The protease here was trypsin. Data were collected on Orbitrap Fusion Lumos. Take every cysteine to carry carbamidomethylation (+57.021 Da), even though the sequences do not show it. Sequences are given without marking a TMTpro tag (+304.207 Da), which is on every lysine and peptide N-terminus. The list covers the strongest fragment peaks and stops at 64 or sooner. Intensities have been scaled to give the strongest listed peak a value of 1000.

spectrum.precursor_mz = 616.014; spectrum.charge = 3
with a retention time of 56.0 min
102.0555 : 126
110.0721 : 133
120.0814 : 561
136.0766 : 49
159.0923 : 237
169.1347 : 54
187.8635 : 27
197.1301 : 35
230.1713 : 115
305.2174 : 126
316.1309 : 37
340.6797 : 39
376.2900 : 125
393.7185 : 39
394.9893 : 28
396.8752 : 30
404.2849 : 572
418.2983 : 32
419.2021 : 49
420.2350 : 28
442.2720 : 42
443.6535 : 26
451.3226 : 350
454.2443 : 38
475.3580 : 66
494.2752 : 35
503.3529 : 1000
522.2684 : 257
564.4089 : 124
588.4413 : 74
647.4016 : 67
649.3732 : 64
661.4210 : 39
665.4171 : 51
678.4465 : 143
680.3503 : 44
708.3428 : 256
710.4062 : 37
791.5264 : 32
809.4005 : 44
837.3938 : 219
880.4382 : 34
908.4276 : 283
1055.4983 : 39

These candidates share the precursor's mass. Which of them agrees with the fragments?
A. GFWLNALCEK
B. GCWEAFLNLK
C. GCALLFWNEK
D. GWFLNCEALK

The answer is B.

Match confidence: confident
Peak assignments: {"imm. F": 120.0814, "y_1": 451.3226, "b_5": 908.4276, "b_2": 522.2684, "b_3": 708.3428, "imm. W": 159.0923, "b_4": 837.3938, "y_3": 678.4465, "imm. E": 102.0555, "cleaved tag": 305.2174, "y_2": 564.4089, "a_4": 809.4005, "a_3": 680.3503, "y_3-NH3": 661.4210, "b_6": 1055.4983, "int(WE)": 316.1309, "a_2": 494.2752, "a_5": 880.4382, "y_4": 791.5264}